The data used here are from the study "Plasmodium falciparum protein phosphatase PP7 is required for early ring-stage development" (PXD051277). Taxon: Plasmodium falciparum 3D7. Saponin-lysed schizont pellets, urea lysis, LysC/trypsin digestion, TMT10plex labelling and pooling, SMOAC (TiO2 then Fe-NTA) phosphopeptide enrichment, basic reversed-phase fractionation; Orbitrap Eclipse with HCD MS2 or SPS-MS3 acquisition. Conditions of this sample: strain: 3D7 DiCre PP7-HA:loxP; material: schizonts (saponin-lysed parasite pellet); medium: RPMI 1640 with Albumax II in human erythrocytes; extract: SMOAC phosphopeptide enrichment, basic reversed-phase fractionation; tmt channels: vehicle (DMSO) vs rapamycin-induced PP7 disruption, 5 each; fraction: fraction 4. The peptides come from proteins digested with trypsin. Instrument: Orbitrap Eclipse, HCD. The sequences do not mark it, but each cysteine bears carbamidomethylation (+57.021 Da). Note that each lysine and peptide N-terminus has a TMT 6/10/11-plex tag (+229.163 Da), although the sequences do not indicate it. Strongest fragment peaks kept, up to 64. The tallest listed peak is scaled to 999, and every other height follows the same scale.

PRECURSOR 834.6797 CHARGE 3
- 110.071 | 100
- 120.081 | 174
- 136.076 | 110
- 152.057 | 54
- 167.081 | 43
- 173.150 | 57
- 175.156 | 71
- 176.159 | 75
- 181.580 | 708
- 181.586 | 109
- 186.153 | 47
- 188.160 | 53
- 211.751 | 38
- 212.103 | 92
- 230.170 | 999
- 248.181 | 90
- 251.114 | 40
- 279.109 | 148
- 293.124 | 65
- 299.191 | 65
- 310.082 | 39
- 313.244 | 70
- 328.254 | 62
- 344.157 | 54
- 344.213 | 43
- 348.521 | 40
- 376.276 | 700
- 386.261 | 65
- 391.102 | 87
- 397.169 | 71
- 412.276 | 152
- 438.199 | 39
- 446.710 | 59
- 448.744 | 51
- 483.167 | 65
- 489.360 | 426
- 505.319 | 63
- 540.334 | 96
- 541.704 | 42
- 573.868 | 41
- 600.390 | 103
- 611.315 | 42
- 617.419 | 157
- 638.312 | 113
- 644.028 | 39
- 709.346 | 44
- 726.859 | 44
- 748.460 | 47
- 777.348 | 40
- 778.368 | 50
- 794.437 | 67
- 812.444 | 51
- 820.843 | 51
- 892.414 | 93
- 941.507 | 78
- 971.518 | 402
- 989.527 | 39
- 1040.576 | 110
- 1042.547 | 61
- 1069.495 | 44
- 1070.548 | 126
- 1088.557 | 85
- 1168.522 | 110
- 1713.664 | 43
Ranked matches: {"S[Phospho]IQAS[Phospho]NFEPS[Phospho]GS[Phospho]MQLK": "99%"}
Modifications: phosphorylation on S1, phosphorylation on S5, phosphorylation on S10 and phosphorylation on S12
Molecular formula: C89[13C]8H162N22[15N]2O42P4S
Monoisotopic mass: 2501.0159 Da
Mass error: +0.6 ppm
Explained intensity: 45%
Bonds covered: 7 of 15
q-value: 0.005
From protein: Inner membrane complex protein 1c, putative (PF3D7_1003600, Q8IK01)
Species: Plasmodium falciparum
Fragment ions: 120.081 immonium F; 230.170 whole tag; 376.276 y1; 397.169 b1; 412.276 b2-H3PO4; 489.360 y2; 540.334 b3-H3PO4; 600.390 y3-NH3; 617.419 y3; 638.312 b3; 709.346 b4; 748.460 y4; 778.368 b5-H3PO4; 892.414 b6-H3PO4; 1168.522 b8-H3PO4